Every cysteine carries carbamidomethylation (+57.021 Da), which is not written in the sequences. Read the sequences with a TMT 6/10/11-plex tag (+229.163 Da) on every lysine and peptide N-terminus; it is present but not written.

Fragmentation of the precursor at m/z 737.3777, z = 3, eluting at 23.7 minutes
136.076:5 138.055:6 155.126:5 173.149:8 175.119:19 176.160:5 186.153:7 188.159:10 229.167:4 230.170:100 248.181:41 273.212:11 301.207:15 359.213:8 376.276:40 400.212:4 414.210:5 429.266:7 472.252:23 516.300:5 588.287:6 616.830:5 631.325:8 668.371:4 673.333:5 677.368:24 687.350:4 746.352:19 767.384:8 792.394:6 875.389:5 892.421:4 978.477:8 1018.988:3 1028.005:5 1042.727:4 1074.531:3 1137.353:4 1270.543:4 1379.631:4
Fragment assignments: {"y1": 376.276, "y4": 677.368, "y5": 792.394, "y6": 978.477, "y7²⁺": 668.371, "b1": 301.207, "b2": 429.266, "b3": 516.300, "b4": 631.325, "b5": 746.352, "b6": 875.389, "b7²⁺": 616.830, "b9²⁺": 767.384, "a1": 273.212, "cleaved tag": 230.170}
Candidate: AQSDDEKWDGEDK - 99%
Molecular formula: C86[13C]12H151N20[15N]3O34 | Calculated mass: 2209.1107 Da | Intensity explained: 57% | Bonds covered: 10 of 12 | From protein: RNA polymerase-associated protein LEO1 (Leo1, Q641X2) | Protein positions: 148-160 | Observed mass: 2209.111 Da

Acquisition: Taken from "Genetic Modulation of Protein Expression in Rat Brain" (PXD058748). Species of origin: Rattus norvegicus. Experimental condition: material: whole brain. enzyme=trypsin. Spectra were recorded on Orbitrap Fusion using HCD fragmentation.